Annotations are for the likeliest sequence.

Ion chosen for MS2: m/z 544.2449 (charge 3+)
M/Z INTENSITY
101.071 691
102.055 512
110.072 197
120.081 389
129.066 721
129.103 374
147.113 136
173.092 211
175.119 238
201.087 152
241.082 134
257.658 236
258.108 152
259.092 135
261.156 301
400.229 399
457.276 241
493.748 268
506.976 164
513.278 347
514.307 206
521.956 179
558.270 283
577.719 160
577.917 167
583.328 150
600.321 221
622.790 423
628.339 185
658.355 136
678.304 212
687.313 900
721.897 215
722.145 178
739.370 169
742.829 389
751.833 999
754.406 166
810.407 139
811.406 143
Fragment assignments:
147.113  y1 +K
261.156  y3 +GG
457.276  y5 +PV
493.748  y9++
558.270  y10++ +E
622.790  y11++ +E
687.313  y12++ +E
751.833  y13++ +E
129.066  b2 +GA
258.108  b3 +E
129.103  y1-H2O
678.304  y12-H2O++
742.829  y13-H2O++
101.071  a2
173.092  AE-CO internal
201.087  AE internal
241.082  EE-H2O internal
259.092  EE internal
102.055  immonium E
Plausible peptides:
- GAEEEEERDEPVGGK	firm, 99%
Modifications: none; Molecular formula: C65H103N19O30; Monoisotopic mass: 1629.7118 Da; Share of listed intensity explained: 62%; Bond coverage: 8 of 14; Stretches of unproven order: G1-A2, E7-E10, P11-V12

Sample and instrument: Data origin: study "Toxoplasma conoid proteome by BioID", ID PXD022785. The sample derives from Toxoplasma gondii RH. The sample was digested using trypsin. Instrument for these spectra: Q Exactive.